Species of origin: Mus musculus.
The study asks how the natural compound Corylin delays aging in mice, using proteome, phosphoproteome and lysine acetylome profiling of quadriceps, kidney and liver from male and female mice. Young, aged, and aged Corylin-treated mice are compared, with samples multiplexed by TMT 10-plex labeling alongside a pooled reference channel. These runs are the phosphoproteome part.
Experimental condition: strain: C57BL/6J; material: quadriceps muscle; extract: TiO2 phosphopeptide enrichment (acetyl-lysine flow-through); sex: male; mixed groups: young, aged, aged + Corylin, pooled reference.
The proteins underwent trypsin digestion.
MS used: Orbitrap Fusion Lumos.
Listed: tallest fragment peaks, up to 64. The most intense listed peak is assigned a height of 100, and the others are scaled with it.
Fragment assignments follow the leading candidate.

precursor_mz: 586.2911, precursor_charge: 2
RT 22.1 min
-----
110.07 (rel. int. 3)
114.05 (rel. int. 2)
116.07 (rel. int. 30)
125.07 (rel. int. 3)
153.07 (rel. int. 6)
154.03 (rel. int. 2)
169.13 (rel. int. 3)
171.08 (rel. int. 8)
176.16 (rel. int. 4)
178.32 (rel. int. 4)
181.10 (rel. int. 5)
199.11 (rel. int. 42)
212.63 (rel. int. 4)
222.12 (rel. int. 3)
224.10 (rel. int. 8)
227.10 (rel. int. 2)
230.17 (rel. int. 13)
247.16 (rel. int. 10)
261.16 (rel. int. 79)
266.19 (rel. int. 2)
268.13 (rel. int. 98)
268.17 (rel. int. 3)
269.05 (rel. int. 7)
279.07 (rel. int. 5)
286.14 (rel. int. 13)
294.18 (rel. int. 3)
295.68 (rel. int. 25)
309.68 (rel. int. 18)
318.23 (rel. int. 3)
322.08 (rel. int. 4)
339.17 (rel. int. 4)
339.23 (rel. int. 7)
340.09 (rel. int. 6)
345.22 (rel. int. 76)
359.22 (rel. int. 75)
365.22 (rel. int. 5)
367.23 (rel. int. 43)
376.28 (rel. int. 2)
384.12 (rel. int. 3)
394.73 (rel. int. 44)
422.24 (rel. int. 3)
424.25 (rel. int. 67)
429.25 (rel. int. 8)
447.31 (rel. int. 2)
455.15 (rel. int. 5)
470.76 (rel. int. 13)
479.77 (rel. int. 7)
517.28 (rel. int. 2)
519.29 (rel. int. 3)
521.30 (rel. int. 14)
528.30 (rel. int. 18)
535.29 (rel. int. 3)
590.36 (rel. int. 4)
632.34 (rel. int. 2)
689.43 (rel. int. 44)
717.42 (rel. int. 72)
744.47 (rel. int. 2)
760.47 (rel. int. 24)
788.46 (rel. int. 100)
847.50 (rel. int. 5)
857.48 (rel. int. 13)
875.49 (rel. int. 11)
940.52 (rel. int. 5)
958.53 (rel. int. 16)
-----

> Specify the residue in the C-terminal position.
Residue: proline (P).

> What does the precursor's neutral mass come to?
1170.568 Da, found by subtracting 1.00728 from the m/z and multiplying the difference by 2.

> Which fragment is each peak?
m/z 116.07: y1 +P
m/z 384.12: y3 +ST[Phospho]
m/z 455.15: y4 +A
m/z 367.23: b1 +[TMT6plex]-H
m/z 424.25: b2 +G
m/z 521.30: b3 +P
m/z 309.68: b4++ +P
m/z 717.42: b5 +V
m/z 359.22: b5++
m/z 788.46: b6 +A
m/z 394.73: b6++
m/z 875.49: b7 +S
m/z 199.11: y2-H3PO4
m/z 279.07: y2-H2O
m/z 286.14: y3-H3PO4
m/z 857.48: b7-H2O
m/z 429.25: b7-H2O++
m/z 958.53: b8-H3PO4
m/z 479.77: b8-H3PO4++
m/z 339.23: a1
m/z 689.43: a5
m/z 760.47: a6
m/z 847.50: a7
m/z 268.17: internal PVA
m/z 269.05: internal ST[Phospho]
m/z 294.18: internal PPV
m/z 322.08: internal AST[Phospho]-H2O
m/z 340.09: internal AST[Phospho]
m/z 365.22: internal PPVA
m/z 110.07: imm(H)
m/z 230.17: cleaved tag

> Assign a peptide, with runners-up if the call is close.
1. [TMT6plex]-HGPPVAST[Phospho]P	99%

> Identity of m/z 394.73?
m/z 394.73 = b6++; the first 6 residues (HGPPVA), charge 2+.

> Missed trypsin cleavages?
Missed sites: 0.